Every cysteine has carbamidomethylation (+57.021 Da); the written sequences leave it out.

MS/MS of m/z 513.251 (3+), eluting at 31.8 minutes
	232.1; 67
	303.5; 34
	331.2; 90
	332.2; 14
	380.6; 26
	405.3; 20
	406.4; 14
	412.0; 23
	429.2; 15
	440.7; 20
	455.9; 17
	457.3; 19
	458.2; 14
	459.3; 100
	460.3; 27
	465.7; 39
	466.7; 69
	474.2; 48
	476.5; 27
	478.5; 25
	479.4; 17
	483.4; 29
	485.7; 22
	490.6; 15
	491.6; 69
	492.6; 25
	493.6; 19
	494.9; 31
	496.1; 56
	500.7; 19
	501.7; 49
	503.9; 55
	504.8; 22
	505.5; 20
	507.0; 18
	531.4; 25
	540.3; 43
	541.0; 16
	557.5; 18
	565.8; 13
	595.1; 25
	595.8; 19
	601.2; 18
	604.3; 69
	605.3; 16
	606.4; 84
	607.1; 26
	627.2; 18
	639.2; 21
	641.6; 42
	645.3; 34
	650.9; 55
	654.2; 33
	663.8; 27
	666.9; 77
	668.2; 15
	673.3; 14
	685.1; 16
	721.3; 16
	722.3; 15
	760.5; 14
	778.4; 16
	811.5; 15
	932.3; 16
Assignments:
y4 459.3
y3 331.2
y5 606.4
b10++ 604.3
b8++ 466.7
y2 232.1
b9++ 540.3
b11++ 654.2
y4 iso1 460.3
b6++ or y7-H2O++ 380.6
b9-H2O++ 531.4
y7 778.4
y6 721.3
b8 932.3
y9++ 490.6
b5 673.3
Top hit: LRQCDSGDFQVGR
Certainty: 99%
Theoretical neutral mass: 1536.7103 Da | Matched intensity: 36% | Cleavages seen: 8 of 12 | Observed mass: 1536.731 Da

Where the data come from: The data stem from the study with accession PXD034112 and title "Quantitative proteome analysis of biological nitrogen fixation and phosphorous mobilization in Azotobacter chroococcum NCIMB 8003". Sample conditions: organism: Azotobacter chroococcum; strain: NCIMB 8003; material: cells. Cleaved with trypsin. Measured on Orbitrap Fusion (CID). MS2 resolution: low (0.5 m/z tolerance).